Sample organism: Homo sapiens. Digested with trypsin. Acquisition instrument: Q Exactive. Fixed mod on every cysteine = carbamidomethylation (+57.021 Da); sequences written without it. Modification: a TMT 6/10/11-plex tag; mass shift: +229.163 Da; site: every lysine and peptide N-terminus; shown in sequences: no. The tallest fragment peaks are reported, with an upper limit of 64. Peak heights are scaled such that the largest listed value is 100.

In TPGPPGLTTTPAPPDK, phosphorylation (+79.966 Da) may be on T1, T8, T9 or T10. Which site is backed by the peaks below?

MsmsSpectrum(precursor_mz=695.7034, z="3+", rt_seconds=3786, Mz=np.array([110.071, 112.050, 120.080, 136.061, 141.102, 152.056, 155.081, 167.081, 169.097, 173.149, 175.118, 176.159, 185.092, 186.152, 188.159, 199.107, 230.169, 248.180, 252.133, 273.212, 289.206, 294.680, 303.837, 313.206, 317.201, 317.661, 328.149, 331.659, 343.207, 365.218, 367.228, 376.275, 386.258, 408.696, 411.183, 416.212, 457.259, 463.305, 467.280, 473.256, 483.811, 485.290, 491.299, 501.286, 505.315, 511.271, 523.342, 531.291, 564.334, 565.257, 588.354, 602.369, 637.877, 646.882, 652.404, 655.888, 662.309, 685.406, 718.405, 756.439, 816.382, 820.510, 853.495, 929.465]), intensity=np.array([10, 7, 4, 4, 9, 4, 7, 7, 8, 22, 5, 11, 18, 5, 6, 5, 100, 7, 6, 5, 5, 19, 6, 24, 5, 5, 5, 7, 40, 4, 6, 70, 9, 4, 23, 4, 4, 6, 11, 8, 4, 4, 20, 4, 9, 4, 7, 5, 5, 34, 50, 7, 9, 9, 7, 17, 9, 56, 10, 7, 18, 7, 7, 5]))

The location is T1: T[+79.9663]PGPPGLTTTPAPPDK. Modification at T1 explains b1 at 411.183, b3 at 565.257 and b6 at 816.382; modification at T8 does not. Compatible with b1 at 411.183, b3 at 565.257 and b6 at 816.382: T1. Not compatible: T9. Placement on T1 fits b1 at 411.183, b3 at 565.257 and b6 at 816.382; placement on T10 does not.

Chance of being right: 0.99
Fragment annotation:
| m/z | ion |
|---|---|
| 230.169 | whole tag |
| 376.275 | y1 |
| 685.406 | y4 |
| 588.354 | y3 |
| 343.207 | y4^2 |
| 565.257 | b3 |
| 411.183 | b1 |
| 491.299 | y2 |
| 294.680 | y3^2 |
| 816.382 | b6 |
| 467.280 | b3-98 |
| 718.405 | b6-98 |
| 662.309 | b4 |
| 141.102 | internal-PA-28 |
| 169.097 | internal-PA |
| 853.495 | y6 |
| 155.081 | internal-PG |
| 756.439 | y5 |
| 252.133 | internal-PGP |
| 929.465 | b7 |
| 564.334 | b4-98 |
| 199.107 | internal-TP |
| 365.218 | internal-PPGL |